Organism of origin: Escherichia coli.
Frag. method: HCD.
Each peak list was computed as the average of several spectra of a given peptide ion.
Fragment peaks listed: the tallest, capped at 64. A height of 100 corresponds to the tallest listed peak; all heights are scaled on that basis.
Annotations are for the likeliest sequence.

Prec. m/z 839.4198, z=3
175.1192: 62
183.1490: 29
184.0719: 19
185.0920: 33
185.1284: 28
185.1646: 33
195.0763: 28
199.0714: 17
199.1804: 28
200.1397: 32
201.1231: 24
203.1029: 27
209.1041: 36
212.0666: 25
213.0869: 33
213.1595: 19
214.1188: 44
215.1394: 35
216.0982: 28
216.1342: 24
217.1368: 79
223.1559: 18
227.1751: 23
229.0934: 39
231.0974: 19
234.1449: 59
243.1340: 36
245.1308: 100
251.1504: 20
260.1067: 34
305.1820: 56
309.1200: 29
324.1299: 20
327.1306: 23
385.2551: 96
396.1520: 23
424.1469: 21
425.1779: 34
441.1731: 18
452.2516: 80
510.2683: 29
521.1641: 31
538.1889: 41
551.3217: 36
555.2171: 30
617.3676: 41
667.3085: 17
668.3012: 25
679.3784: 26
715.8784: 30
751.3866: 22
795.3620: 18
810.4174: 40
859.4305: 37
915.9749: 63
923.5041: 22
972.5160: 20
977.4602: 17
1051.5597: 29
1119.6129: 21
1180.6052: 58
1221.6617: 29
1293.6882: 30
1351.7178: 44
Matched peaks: 234.1449 = y2 +SK | 305.1820 = y3 +A | 452.2516 = y4 +F | 551.3217 = y5 +V | 679.3784 = y6 +Q | 810.4174 = y7 +M | 923.5041 = y8 +I | 1051.5597 = y9 +Q | 1180.6052 = y10 +E | 1293.6882 = y11 +I | 715.8784 = y12^2 +H | 859.4305 = y15^2 +TDA | 915.9749 = y16^2 +L | 972.5160 = y17^2 +I | 231.0974 = b2 +ET | 216.1342 = y2-H2O | 213.0869 = b2-H2O | 327.1306 = b3-H2O | 441.1731 = b4-H2O | 555.2171 = b5-H2O | 668.3012 = b6-H2O | 203.1029 = a2 | 324.1299 = internal DAH | 425.1779 = internal TDAH
Putative peptide: ETNNNILTDAHIEQIMQVFASK
Chance of being right: 99%
Modifications: none; Backbone bonds with an ion: 15 of 21